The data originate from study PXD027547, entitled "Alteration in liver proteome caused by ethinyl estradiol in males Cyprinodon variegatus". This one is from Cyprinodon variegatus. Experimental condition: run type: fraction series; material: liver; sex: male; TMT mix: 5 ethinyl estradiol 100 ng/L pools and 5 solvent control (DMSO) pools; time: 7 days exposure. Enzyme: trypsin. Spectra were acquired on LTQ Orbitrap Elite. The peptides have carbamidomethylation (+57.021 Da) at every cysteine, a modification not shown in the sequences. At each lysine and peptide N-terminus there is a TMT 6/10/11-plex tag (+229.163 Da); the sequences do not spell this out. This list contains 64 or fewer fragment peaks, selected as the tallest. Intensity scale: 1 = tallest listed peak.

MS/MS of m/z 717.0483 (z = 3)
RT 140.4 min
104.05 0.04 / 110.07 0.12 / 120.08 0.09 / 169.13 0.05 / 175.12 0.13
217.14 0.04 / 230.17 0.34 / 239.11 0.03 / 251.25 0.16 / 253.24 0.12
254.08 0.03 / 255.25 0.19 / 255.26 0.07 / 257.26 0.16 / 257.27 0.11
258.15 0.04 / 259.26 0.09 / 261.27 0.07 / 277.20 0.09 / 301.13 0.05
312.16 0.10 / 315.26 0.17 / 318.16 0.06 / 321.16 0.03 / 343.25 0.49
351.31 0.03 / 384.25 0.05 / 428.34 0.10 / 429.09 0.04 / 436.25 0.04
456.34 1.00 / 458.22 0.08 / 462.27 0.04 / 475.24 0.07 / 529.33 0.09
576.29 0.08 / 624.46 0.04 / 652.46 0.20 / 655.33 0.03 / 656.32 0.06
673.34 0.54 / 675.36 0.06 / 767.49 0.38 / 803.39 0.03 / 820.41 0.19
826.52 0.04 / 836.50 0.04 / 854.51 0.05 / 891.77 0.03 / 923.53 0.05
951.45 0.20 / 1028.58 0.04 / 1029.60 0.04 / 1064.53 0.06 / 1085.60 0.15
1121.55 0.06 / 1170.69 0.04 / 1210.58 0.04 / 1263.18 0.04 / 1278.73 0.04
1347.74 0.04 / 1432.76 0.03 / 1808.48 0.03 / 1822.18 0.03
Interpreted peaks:
y1+ +R	175.12
y3+ +HY	475.24
y4+ +T	576.29
y5+ +P	673.34
y6+ +F	820.41
y7+ +M	951.45
y8+ +L	1064.53
y9+ +G	1121.55
b1+ +L	343.25
b2+ +L	456.34
b4+ +PV	652.46
b5+ +D	767.49
b6+ +S	854.51
b8+ +SS	1028.58
b9+ +G	1085.60
y2-NH3+	321.16
y3-NH3+	458.22
y5-H2O+	655.33
y5-NH3+	656.32
y6-NH3+	803.39
b6-H2O+	836.50
b7-H2O+	923.53
a1+	315.26
a2+	428.34
a4+	624.46
a6+	826.52
TH internal	239.11
SGL internal	258.15
HY internal	301.13
PVD internal	312.16
Imm-M	104.05
Imm-H	110.07
Imm-F	120.08
cleaved tag	230.17
Suggested sequence: LLPVDSSSGLMFPTHYR
Estimated probability: 0.99
Elemental formula: C95[13C]4H154N23[15N]O27S
Calculated mass: 2148.1241 Da
Mass error: -0.5 ppm
Intensity explained: 73%
Bond coverage: 13 of 16
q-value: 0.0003
Observed mass: 2148.123 Da
Residues whose order the peaks leave open: P3-V4, H15-Y16